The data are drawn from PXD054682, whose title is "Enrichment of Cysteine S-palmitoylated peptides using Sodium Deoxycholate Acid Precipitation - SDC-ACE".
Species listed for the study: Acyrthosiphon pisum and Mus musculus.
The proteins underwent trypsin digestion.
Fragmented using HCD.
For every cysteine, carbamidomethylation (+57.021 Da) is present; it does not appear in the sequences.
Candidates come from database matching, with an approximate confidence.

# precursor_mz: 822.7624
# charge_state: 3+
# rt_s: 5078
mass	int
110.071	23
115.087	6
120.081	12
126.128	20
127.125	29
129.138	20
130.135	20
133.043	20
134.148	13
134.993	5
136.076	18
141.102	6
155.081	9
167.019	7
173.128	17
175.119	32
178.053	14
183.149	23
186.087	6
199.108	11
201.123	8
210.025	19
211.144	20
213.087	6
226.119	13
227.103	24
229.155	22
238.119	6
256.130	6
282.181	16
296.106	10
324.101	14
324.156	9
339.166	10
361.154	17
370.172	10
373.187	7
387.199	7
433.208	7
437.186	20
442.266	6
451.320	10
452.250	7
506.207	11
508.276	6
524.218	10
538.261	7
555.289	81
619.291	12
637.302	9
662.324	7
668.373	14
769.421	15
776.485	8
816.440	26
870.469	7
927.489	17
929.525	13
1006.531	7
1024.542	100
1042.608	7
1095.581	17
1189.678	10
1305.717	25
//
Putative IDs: {"SICYLLGQPEPLAPGTTLPAPDR": "high, 99%"}
Formula: C110H176N28O34S
Matched intensity: 66%
From protein: E3 ubiquitin-protein ligase RNF123 (Rnf123, Q5XPI3)
Protein positions: 1185-1207
Observed mass: 2465.265 Da
Assigned peaks:
imm. C(cam) 133.043
imm. Y 136.076
int. PG 155.081
a(2) 173.128
y(1) 175.119
int. PL-CO 183.149
int. GQ 186.087
int. PE-CO 199.108
b(2) 201.123
int. PL 211.144
int. PD 213.087
int. QP 226.119
int. PE 227.103
int. PGT-H2O 238.119
int. PGT 256.130
int. PLA 282.181
int. CY-CO 296.106
int. CY 324.101
int. PEP 324.156
b(3) 361.154
y(3)-NH3 370.172
y(3) 387.199
int. ICY 437.186
b(4)-H2O 506.207
int. PEPLA 508.276
b(4) 524.218
y(5)-NH3 538.261
y(5) 555.289
b(5)-H2O 619.291
b(5) 637.302
y(6) 668.373
y(7) 769.421
y(8) 870.469
y(9) 927.489
y(10)-H2O 1006.531
y(10) 1024.542
y(11) 1095.581
y(13) 1305.717